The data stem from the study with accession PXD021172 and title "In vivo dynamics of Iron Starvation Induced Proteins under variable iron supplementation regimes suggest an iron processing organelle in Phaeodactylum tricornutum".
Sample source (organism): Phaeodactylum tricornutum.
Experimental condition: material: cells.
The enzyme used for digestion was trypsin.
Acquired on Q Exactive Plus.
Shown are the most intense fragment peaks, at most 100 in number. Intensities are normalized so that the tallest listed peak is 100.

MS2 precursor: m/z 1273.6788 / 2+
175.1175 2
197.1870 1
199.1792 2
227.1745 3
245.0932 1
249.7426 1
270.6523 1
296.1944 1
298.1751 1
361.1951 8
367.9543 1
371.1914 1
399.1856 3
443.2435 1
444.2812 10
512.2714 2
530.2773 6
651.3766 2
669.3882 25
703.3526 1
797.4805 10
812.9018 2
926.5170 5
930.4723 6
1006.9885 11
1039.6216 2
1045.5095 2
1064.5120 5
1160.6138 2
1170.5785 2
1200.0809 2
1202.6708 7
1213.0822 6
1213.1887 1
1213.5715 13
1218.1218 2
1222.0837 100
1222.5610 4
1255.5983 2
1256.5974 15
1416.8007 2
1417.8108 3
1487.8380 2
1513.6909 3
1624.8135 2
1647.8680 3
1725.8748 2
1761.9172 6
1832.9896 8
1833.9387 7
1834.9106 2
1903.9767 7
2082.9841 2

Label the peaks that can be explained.
y_4 = 444.2812 | y_7 = 669.3882 | y_8 = 797.4805 | y_9 = 926.5170 | y_10 = 1039.6216 | y_11 = 1202.6708 | y_13 = 1416.8007 | y_14 = 1487.8380 | y_15 = 1647.8680 | y_16 = 1761.9172 | y_18 = 1903.9767 | y_22++ = 1160.6138 | b_2 = 227.1745 | b_4 = 443.2435 | b_5 = 530.2773 | y_7-H2O = 651.3766 | b_5-H2O = 512.2714 | b_12-H2O = 1213.5715 | b_17-H2O++ = 930.4723 | a_2 = 199.1792 | internal PTV = 298.1751 | y_13 13C = 1417.8108

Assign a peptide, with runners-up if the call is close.
LLTDSIAANC[Carbamidomethyl]ATIYLEKPGAPTVK (confidence 0.99)

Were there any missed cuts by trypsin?
No missed cleavages.

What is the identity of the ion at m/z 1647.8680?
The signal at m/z 1647.8680 is annotated y_15: the last 15 residues (CATIYLEKPGAPTVK), charge 1+.

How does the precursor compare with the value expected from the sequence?
Theoretical m/z 1273.6804; mass error -1.2 ppm.

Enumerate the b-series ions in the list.
b2, b4 and b5.